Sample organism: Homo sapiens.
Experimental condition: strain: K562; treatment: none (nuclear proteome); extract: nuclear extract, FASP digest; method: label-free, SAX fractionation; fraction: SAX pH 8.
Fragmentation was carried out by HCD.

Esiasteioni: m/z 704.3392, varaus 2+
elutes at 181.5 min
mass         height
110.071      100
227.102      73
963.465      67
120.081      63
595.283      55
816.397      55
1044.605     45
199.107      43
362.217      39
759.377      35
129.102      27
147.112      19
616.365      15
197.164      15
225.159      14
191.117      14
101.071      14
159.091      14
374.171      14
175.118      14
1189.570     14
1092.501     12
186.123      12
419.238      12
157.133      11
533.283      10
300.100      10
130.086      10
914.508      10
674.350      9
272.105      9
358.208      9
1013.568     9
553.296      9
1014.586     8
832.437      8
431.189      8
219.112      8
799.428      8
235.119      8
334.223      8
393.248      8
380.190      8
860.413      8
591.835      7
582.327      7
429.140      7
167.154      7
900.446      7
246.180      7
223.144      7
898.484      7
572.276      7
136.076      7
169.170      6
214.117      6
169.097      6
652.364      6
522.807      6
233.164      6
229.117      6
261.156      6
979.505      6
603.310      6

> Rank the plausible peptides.
#1 FAPEFGPENPFR: secure

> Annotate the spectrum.
963.465 -> y8; 120.081 -> imm. F; 595.283 -> y10++; 816.397 -> y7; 759.377 -> y6; 191.117 -> a2; 374.171 -> int(PEF); 175.118 -> y1; 1189.570 -> y10; 1092.501 -> y9; 419.238 -> y3; 533.283 -> y4; 431.189 -> int(PEFG); 219.112 -> b2; 380.190 -> y6++

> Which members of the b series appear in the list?
b2.

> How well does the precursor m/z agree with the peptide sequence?
We calculate m/z 704.3382, so the error is +1.4 ppm.